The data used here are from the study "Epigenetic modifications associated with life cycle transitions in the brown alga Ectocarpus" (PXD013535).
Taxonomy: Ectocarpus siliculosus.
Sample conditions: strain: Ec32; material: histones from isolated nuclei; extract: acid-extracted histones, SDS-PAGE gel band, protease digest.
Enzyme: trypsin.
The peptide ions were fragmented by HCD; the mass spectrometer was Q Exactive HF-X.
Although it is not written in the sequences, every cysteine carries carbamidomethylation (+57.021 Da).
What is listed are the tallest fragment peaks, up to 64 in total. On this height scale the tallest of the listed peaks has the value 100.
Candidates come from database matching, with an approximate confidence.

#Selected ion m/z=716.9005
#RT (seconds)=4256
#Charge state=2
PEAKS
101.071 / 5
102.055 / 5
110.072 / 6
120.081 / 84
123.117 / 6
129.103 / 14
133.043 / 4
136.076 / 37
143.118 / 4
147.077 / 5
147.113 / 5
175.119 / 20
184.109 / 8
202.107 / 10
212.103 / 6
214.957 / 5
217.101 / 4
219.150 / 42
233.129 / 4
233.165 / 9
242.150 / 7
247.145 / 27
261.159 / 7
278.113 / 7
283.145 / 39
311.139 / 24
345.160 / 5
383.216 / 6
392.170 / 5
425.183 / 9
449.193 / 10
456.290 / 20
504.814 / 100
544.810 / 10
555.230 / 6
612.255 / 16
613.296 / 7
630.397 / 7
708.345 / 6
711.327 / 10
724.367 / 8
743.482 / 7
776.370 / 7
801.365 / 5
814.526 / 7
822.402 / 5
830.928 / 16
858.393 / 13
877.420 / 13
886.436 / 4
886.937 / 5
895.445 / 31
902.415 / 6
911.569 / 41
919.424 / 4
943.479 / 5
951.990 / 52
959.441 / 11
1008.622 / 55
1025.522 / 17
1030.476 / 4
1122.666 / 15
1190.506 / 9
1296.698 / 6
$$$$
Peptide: FYNPPAIQTIIR (prob. 99%)
Modified residues: none; Molecular formula: C68H105N17O17; Monoisotopic mass: 1431.7874 Da; Explained intensity: 51%; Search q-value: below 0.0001; Protein's organism: Ectocarpus siliculosus; Residues whose order the peaks leave open: F1-Y2, P5-A6, Q8-I11
Annotated peaks: 504.814: y9++, 120.081: imm. F, 1008.622: y9+, 911.569: y8+, 283.145: a2+, 136.076: imm. Y, 311.139: b2+, 175.119: y1+, 456.290: y8++, 1122.666: y10+, 425.183: b3+, 184.109: NP-CO internal, 278.113: YN internal, 630.397: y5+, 242.150: IQ internal, 743.482: y6+, 212.103: NP internal, 101.071: imm. Q